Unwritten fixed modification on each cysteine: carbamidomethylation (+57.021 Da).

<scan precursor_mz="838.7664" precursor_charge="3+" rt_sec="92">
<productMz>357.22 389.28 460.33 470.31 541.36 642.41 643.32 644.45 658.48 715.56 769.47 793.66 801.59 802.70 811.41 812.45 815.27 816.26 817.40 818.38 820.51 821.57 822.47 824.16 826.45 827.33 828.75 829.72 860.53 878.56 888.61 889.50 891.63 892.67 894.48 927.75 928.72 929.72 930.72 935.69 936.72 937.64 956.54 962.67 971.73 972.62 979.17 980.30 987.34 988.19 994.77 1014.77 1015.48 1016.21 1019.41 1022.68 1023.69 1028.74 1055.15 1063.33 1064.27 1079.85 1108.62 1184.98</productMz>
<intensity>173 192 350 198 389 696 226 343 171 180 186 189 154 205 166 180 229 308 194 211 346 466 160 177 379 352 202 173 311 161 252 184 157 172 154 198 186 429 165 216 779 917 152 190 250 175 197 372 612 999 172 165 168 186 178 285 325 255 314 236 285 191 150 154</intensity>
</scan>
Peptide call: DIQLATPPQ(deam)VGEATTEFAALAELK
Match confidence: 70%
Other possibilities: DIQLATPPQIGEAATEYAALAELK at M+1 (10%)
More than one peptide fits the precursor and some of the fragments.
Fragment annotation under the best match:
389.28  y3
460.33  y4
644.45  y6
715.56  y7
888.61  y17^2
987.34  y19^2
1079.85  y21^2
357.22  b3
470.31  b4
541.36  b5
642.41  b6
971.73  b19^2
1184.98  b23^2
891.63  b17-H2O^2
962.67  b19-H2O^2
643.32  b6 isotope

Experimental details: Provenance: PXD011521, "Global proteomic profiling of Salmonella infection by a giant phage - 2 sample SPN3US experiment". enzyme=trypsin. Note that the instrument was LTQ Orbitrap Velos. Expect fragment mass errors of up to 0.5 m/z.